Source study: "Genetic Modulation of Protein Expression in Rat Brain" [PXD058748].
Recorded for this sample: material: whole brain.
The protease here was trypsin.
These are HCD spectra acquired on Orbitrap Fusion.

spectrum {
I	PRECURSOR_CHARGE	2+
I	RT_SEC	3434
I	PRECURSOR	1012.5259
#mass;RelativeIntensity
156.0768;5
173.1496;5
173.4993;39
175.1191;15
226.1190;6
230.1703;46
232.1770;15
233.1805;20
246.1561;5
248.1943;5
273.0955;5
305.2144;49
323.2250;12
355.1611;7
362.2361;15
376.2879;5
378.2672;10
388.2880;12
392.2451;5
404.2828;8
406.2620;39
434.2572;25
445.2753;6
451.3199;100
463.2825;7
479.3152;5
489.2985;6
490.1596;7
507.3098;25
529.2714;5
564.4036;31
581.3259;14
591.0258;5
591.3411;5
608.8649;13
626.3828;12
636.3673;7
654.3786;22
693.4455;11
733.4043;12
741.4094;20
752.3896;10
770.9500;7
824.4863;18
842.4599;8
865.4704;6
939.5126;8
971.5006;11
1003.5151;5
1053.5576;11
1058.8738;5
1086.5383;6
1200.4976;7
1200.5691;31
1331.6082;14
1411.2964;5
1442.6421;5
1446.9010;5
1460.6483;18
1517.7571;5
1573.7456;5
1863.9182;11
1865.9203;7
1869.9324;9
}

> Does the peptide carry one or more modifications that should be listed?
Yes. Reportable: a TMTpro tag on the N-terminus and a TMTpro tag on K12.

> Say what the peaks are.
451.32: y1 +K(tmtpro), 564.40: y2 +I, 693.45: y3 +E, 824.49: y4 +M, 939.51: y5 +D, 1053.56: y6 +N, 1517.76: y10, 406.26: b1 +(tmtpro)-T, 507.31: b2 +T, 654.38: b3 +F, 741.41: b4 +S, 842.46: b5 +T, 971.50: b6 +E, 1200.57: b8 +ND, 1331.61: b9 +M, 1460.65: b10 +E, 1573.75: b11 +I, 489.30: b2-H2O, 636.37: b3-H2O, 1442.64: b10-H2O, 378.27: a1, 479.32: a2, 626.38: a3, 1003.52: precursor-H2O(2+), 490.16: int ENDM, 305.21: tag ion

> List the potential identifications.
(tmtpro)-TTFSTENDMEIK(tmtpro)
Conf.: 99%